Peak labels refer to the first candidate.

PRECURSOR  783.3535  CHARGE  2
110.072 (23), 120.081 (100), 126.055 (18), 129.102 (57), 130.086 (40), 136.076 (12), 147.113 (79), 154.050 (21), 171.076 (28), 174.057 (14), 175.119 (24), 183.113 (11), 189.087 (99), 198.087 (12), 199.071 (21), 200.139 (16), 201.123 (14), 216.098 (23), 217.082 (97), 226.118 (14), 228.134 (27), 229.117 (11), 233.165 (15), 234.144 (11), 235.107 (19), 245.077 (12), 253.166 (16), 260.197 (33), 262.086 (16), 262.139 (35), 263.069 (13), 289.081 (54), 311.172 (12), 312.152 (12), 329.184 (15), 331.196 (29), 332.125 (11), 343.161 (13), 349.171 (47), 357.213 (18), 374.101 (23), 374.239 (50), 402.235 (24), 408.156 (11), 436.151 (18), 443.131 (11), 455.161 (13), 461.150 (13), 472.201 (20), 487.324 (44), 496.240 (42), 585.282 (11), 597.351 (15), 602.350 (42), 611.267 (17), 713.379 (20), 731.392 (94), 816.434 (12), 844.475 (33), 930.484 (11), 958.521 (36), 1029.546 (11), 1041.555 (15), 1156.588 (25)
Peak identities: y1 +K (147.11), y2 +L (260.20), y3 +N (374.24), y4 +L (487.32), y5 +D (602.35), y6 +E (731.39), y7 +I (844.48), y8 +N (958.52), b2 +SE (217.08), b4 +ED (461.15), y1-H2O (129.10), y1-NH3 (130.09), y3-NH3 (357.21), y6-H2O (713.38), y9-CH4SO (1041.56), y10-CH4SO (1156.59), b2-H2O (199.07), a2 (189.09), int(NI-CO) (200.14), int(DL-CO) (201.12), int(NI) (228.13), int(DL) (229.12), int(ED) (245.08), int(M[+15.9949]N) (262.09), int(DM[+15.9949]) (263.07), int(DLN) (343.16), int(NIED) (472.20)
Sequence: SEEDM[+15.9949]NIEDLNLK (99%)
Mods: oxidation on M5; Chemical formula: C63H104N16O28S; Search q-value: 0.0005; Order taken from the database: S1-E2, E3-D4

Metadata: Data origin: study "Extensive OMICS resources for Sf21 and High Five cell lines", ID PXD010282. The study covers Spodoptera frugiperda and Trichoplusia ni. Sample details: strain: Sf21; material: cells; extract: tryptic peptides, high pH reversed-phase prefractionated; method: MaxQuant Andromeda peak list, HCD FTMS. Protein cleavage by trypsin. Charge deconvolution was applied to those fragments whose charge was readable.